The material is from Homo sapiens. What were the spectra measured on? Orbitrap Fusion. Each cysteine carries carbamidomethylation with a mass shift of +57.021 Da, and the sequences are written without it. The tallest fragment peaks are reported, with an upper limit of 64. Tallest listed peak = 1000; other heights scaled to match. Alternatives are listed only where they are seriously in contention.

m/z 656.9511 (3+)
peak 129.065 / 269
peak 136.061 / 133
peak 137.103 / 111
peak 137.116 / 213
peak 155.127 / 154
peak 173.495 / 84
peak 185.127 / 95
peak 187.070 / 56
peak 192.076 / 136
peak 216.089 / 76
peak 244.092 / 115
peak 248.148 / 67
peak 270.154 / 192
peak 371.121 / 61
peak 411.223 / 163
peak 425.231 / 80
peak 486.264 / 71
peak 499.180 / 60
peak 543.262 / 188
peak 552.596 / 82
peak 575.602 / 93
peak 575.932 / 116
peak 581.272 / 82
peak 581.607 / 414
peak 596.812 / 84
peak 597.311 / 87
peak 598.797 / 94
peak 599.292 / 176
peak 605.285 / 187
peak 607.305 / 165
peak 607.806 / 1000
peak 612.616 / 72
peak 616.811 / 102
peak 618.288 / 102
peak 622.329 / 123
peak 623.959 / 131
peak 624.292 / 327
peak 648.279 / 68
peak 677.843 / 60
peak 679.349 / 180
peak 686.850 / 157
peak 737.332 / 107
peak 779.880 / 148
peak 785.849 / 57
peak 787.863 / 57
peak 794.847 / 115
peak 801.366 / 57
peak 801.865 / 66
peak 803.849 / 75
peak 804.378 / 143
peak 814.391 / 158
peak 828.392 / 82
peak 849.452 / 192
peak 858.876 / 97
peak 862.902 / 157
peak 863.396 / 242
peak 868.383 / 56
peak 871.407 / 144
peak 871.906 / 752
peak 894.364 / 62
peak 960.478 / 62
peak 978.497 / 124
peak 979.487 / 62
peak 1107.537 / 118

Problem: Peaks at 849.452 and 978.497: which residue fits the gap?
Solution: Delta = 129.045; match: glutamate (E) (residue mass 129.043).

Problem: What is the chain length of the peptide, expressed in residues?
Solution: A total of 17 residues.

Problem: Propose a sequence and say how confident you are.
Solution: GADS[Phospho]GEEK[Label:13C(6)15N(2)]EEGINR[Label:13C(6)15N(4)]EDK[Label:13C(6)15N(2)]
Probability: 99%

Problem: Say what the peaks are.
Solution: 155.127 = y1; 270.154 = y2; 679.349 = y5; 849.452 = y7; 425.231 = y7 2+; 978.497 = y8; 1107.537 = y9; 622.329 = y10 2+; 686.850 = y11 2+; 779.880 = y13 2+; 129.065 = b2; 244.092 = b3; 137.116 = y1-H2O; 960.478 = y8-H2O; 677.843 = y11-H2O 2+; 814.391 = y14-H3PO4 2+; 871.906 = y15-H3PO4 2+; 499.180 = b6-H3PO4; 801.366 = b15-H3PO4 2+; 858.876 = b16-H3PO4 2+; 624.292 = precursor-H3PO4 3+; 801.865 = b15-H3PO4 2+ iso1; 979.487 = y8 iso1

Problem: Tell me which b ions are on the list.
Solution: b2 and b3.

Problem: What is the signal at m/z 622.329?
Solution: It is y10 2+ at m/z 622.329: the last 10 residues (KEEGINREDK), charge 2+.